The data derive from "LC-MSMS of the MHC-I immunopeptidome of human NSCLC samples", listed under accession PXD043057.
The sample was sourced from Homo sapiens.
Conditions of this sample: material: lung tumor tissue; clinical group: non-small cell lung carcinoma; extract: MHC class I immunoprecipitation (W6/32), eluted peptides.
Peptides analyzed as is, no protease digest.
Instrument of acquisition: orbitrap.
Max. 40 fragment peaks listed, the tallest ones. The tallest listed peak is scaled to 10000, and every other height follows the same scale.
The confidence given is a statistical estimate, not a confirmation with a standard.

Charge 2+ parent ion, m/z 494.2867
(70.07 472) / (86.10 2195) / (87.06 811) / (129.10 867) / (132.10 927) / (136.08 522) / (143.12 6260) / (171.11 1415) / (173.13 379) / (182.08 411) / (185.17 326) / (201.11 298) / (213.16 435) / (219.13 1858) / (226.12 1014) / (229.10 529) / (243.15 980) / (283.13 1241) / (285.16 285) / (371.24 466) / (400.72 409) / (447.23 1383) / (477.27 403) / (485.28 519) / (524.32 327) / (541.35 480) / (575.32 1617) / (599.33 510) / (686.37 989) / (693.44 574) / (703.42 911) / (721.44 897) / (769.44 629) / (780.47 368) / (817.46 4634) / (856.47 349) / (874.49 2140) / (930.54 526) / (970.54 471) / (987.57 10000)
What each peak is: y1 +L = 132.10, y2 +S = 219.13, y4 +PM = 447.23, y5 +K = 575.32, y6 +K = 703.42, y7 +N = 817.46, y8 +L = 930.54, b2 +GL = 171.11, b3 +N = 285.16, b5 +KK = 541.35, b7 +PM = 769.44, b8 +S = 856.47, y7-NH3++ = 400.72, b5-NH3 = 524.32, a2 = 143.12, precursor-H2O++ = 485.28, precursor = 987.57, int. PM-CO = 201.11, int. PM = 229.10, int. NK = 243.15, int. NKK = 371.24, immonium P = 70.07, immonium L/I = 86.10, immonium N = 87.06
Likeliest peptide: GLNKKPMSL
Probability: 0.99
Chemical formula: C43H78N12O12S
Calculated mass: 986.5583 Da
Error: +0.6 ppm
Share of listed intensity explained: 77%
Cleavages seen: 7 of 8
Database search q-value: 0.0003
Protein: Microtubule-associated protein 4 (MAP4, P27816)
Position in protein: 735-743
Protein's organism: Homo sapiens
Precursor neutral mass: 986.559 Da
Residues the ladder does not order: P6-M7